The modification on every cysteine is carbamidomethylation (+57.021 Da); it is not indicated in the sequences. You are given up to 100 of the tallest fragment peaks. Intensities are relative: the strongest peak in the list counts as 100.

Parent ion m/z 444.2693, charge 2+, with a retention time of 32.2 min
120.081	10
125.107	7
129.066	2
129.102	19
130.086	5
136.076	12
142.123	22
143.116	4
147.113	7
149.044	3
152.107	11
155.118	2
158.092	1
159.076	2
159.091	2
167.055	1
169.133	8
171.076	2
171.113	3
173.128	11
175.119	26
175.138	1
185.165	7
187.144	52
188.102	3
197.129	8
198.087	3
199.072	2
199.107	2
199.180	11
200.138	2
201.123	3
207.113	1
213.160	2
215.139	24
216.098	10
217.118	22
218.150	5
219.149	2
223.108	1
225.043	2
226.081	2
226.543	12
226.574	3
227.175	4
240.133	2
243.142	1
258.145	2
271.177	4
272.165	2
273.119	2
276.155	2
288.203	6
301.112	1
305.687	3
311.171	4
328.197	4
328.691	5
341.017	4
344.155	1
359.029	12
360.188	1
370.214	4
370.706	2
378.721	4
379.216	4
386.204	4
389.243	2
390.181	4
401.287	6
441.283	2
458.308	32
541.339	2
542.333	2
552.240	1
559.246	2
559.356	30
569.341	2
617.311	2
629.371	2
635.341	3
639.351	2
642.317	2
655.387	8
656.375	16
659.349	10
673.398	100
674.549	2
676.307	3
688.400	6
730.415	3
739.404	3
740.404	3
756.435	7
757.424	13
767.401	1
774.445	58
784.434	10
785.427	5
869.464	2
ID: LTNTGLIR
Reliability: confident, 99%
Also possible: none found
Modifications: none | Mass error: +0.5 ppm | Matched intensity: 60% | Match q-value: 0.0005 | Protein: Nucleoside-diphosphate sugar epimerase (Ferpe_1332, H9UD16) | Taxon: Fervidobacterium pennivorans | Precursor neutral mass: 886.524 Da
Peak identities: 158.092 is y1-NH3, 159.076 is internal-TG, 171.113 is internal-GL, 175.119 is y1, 187.144 is a2, 188.102 is internal-TN-CO, 197.129 is b2-H2O, 198.087 is internal-TN-H2O, 199.180 is internal-LI-CO, 215.139 is b2, 216.098 is internal-TN, 227.175 is internal-LI, 271.177 is y2-NH3, 273.119 is internal-NTG, 288.203 is y2, 311.171 is b3-H2O, 328.197 is y6-H2O²⁺, 328.691 is y6-NH3²⁺, 378.721 is y7-H2O²⁺, 379.216 is y7-NH3²⁺, 386.204 is internal-NTGL, 401.287 is y3, 441.283 is y4-NH3, 458.308 is y4, 542.333 is y5-NH3, 559.356 is y5, 655.387 is y6-H2O, 656.375 is y6-NH3, 673.398 is y6, 756.435 is y7-H2O, 757.424 is y7-NH3, 774.445 is y7

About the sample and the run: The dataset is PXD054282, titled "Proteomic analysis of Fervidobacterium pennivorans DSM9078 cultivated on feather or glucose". Origin (species): Fervidobacterium pennivorans DSM 9078. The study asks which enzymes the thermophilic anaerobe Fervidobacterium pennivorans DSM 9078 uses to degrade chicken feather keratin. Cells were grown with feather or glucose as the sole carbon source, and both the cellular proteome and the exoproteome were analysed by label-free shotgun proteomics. Experimental condition: strain: DSM 9078; genome: CP003260. Proteins were subjected to digestion with trypsin. Tandem mass spectra were obtained on Orbitrap Exploris 480.